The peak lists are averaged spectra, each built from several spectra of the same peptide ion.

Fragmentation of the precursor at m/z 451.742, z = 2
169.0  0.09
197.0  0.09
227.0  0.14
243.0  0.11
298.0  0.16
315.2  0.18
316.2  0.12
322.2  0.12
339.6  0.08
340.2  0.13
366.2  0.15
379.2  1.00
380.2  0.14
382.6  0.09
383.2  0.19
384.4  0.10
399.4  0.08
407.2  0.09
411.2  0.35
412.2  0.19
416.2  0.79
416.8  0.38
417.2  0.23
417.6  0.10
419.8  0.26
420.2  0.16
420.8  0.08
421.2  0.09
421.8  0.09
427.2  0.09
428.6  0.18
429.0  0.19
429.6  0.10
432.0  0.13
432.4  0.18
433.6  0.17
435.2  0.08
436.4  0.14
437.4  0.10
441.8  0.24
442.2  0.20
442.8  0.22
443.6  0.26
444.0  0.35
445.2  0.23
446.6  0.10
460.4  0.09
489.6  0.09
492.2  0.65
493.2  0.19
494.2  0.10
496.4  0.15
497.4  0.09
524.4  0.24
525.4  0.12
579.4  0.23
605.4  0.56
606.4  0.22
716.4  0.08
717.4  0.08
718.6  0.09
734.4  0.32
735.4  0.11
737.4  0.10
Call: APEIIGM[Oxidation]R
Confidence: 99%
PTMs: oxidation on M7 | Formula: C38H67N11O12S | Calculated mass: 901.4691 Da | Matched intensity: 39% | Bond coverage: 6 of 7 | Stretches of unproven order: M7-R8
Marked peaks: y2 = 322.2 | y3 = 379.2 | y3 M+1 = 380.2 | b4 = 411.2 | y7(2+) = 416.2 | y4 = 492.2 | y4 M+1 = 493.2 | b5 = 524.4 | y5 = 605.4 | y5 M+1 = 606.4 | y6-18 = 716.4 | y6 = 734.4 | y6 M+1 = 735.4

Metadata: The sample was sourced from Danio rerio. Fragmentation mode: CID. Fragment m/z values are accurate only to about 0.5.